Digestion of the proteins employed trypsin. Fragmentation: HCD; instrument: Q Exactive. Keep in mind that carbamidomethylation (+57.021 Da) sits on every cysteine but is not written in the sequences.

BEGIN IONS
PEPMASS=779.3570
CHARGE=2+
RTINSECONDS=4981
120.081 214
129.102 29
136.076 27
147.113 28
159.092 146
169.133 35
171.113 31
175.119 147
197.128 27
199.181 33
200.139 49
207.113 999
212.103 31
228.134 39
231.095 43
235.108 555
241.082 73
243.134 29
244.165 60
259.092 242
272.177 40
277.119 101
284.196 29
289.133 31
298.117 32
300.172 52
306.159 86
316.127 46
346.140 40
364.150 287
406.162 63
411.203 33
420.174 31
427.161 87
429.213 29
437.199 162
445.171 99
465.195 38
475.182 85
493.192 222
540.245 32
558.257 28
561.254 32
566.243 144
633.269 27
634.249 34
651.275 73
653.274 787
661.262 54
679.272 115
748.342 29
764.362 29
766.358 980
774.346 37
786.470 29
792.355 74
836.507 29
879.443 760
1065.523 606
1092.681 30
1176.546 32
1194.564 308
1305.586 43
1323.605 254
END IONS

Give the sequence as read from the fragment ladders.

With a charge of 2+, the precursor at m/z 779.3570 amounts to 1556.699 Da as a neutral molecule.

y ladder from the C-terminus, baseline water + proton = 19.018:
y1 175.119: +156.101 = R
y2 306.159: +131.040 = M
y3 437.199: +131.040 = M
y4 566.243: +129.044 = E
y5 653.274: +87.031 = S
y6 766.358: +113.084 = L/I
y7 879.443: +113.085 = L/I
y8 1065.523: +186.080 = W
y9 1194.564: +129.041 = E
y10 1323.605: +129.041 = E
Delta mass, final y ion to intact peptide (MH+): 234.10 = a mass that would fit A + Y, or F + S, or H + P

With a proton (1.007) as the starting point, the b ladder from the N-terminus reads:
b2 235.108: +234.101 = a mass that would fit A + Y, or F + S, or H + P
b3 364.150: +129.042 = E
b4 493.192: +129.042 = E
b5 679.272: +186.080 = W
b6 792.355: +113.083 = L/I

So far the sequence reads [gap 234.101]EEWLLSEMMR, with masses in place of the unread parts. Each L may be isoleucine.

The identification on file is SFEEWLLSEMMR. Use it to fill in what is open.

234.101 Da is SF, whose residues add up to 234.100.
Its calculated mass is 1556.700 Da, and the precursor gives 1556.699.

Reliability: secure, 99%
Fragment matches:
175.119 y1 +R
306.159 y2 +M
437.199 y3 +M
566.243 y4 +E
653.274 y5 +S
766.358 y6 +L
879.443 y7 +L
1065.523 y8 +W
1194.564 y9 +E
1323.605 y10 +E
235.108 b2 +SF
364.150 b3 +E
493.192 b4 +E
679.272 b5 +W
792.355 b6 +L
289.133 y2-NH3
420.174 y3-NH3
748.342 y6-H2O
1176.546 y9-H2O
1305.586 y10-H2O
346.140 b3-H2O
475.182 b4-H2O
661.262 b5-H2O
774.346 b6-H2O
207.113 a2
465.195 a4
651.275 a5
764.362 a6
231.095 internal EE-CO
241.082 internal EE-H2O
259.092 internal EE
272.177 internal WL-CO
277.119 internal FE
298.117 internal EW-H2O
300.172 internal WL
316.127 internal EW
406.162 internal FEE
411.203 internal EWL-H2O
427.161 internal EEW-H2O
429.213 internal EWL
445.171 internal EEW
558.257 internal EEWL
120.081 immonium F
159.092 immonium W